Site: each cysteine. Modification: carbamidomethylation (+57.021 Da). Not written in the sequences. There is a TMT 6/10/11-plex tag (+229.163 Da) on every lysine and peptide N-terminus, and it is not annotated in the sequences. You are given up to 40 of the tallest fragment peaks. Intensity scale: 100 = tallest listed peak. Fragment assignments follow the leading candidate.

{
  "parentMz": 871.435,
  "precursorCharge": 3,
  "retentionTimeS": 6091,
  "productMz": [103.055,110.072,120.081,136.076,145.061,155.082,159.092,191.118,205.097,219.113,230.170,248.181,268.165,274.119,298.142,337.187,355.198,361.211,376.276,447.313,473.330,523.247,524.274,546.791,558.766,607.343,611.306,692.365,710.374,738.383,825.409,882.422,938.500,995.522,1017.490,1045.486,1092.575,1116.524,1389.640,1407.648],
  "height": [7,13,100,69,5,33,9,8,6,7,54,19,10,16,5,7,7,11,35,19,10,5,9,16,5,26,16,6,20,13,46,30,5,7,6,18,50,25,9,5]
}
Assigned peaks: 376.28 y1; 447.31 y2; 607.34 y3; 738.38 y4; 938.50 y6; 995.52 y7; 1092.58 y8; 546.79 y8^2; 361.21 b1; 524.27 b2; 611.31 b3; 710.37 b4; 825.41 b5; 882.42 b6; 1045.49 b7; 1116.52 b8; 1407.65 b11; 692.37 b4-18; 1389.64 b11-18; 1017.49 a7; 145.06 GS internal; 155.08 PG internal; 191.12 AF-28 internal; 205.10 FG internal; 219.11 AF internal; 268.17 LPG internal; 355.20 GSLP internal; 120.08 Imm-F; 136.08 Imm-Y; 230.17 tag ion
Proposed peptide: MYSVN[+0.9840]GYAFGSLPGLSMCAK
P(correct): 0.95
PTMs: deamidation on N5
Molecular formula: C111[13C]8H184N24[15N]2O33S3
Calculated monoisotopic mass: 2611.2890 Da
Backbone bonds with an ion: 16 of 19
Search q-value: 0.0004
From protein: ferroxidase (CP, A0A3Q1NJB1)
Precursor neutral mass: 2611.283 Da

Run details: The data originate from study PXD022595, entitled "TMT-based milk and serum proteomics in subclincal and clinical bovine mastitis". Organism(s): Bos taurus. The sample: material: serum. Protease: trypsin. Instrument for these spectra: Q Exactive.